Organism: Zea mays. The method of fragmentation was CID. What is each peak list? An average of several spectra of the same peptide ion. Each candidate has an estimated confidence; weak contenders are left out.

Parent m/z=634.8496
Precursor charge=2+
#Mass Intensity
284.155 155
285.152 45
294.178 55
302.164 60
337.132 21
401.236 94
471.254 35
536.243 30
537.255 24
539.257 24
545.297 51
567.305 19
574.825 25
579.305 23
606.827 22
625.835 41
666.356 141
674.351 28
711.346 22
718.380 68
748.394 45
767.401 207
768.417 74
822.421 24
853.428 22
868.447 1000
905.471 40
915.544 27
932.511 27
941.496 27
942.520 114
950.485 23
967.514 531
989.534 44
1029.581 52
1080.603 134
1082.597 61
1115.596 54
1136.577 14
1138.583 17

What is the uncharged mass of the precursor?
By the relation M = (m/z − 1.00728) × 2, M is 1267.685 Da.

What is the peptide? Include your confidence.
STLVTTLQMFK
P(correct): 0.99

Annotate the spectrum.
b(3)-H2O at 284.155, y(2) at 294.178, b(3) at 302.164, b(4) at 401.236, y(4)-NH3 at 536.243, precursor-H2O++ at 625.835, y(5) at 666.356, y(6) at 767.401, y(6) isotope at 768.417, y(7) at 868.447, y(8)-NH3 at 950.485, y(8) at 967.514, y(9) at 1080.603

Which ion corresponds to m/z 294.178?
The ion y(2) gives the peak at m/z 294.178; it corresponds to the last 2 residues (FK), charge 1+.

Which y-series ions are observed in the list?
y2, y5, y6, y7, y8 and y9.

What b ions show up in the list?
b3 and b4.

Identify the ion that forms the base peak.
The ion observed at m/z 868.447 is y(7). It represents the last 7 residues (TTLQMFK), charge 1+.